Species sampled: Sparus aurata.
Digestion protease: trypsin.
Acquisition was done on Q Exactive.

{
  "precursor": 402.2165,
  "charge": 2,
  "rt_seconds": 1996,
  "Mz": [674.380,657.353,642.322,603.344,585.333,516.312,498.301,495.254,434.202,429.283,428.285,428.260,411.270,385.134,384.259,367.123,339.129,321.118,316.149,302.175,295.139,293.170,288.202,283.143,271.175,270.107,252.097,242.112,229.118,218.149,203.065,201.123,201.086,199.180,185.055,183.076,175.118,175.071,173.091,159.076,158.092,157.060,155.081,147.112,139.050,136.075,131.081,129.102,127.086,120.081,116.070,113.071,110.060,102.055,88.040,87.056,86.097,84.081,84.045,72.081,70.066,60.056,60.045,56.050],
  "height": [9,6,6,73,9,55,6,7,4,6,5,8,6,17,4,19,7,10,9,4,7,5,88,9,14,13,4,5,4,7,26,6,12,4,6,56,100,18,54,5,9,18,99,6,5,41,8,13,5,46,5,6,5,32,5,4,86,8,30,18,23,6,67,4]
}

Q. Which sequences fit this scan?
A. EASDLLR (confident)

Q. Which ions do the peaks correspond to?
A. 175.118 -> y1 | 288.202 -> y2 | 86.097 -> L/I immonium | 603.344 -> y5 | 60.045 -> S immonium | 183.076 -> b2-H2O | 516.312 -> y4 | 173.091 -> a2 | 102.055 -> a1 | 84.045 -> E-H2O immonium | 203.065 -> internal-SD | 175.071 -> internal-SD-CO | 385.134 -> b4-H2O | 271.175 -> y2-NH3 | 270.107 -> b3-H2O | 201.086 -> b2 | 674.380 -> y6 | 585.333 -> y5-H2O | 316.149 -> internal-SDL | 158.092 -> y1-NH3 | 131.081 -> internal-AS-CO | 498.301 -> y4-H2O | 201.123 -> internal-DL-CO | 185.055 -> internal-SD-H2O | 657.353 -> y6-NH3 | 159.076 -> internal-AS | 293.170 -> y5-H2O^2 | 88.040 -> D immonium | 384.259 -> y3-NH3 | 302.175 -> y5^2 | 229.118 -> internal-DL

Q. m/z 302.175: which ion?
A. At m/z 302.175 the ion is y5^2, which denotes the last 5 residues (SDLLR), charge 2+.

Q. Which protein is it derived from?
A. EF-hand domain-containing protein (A0A671W847), residues 32 to 38.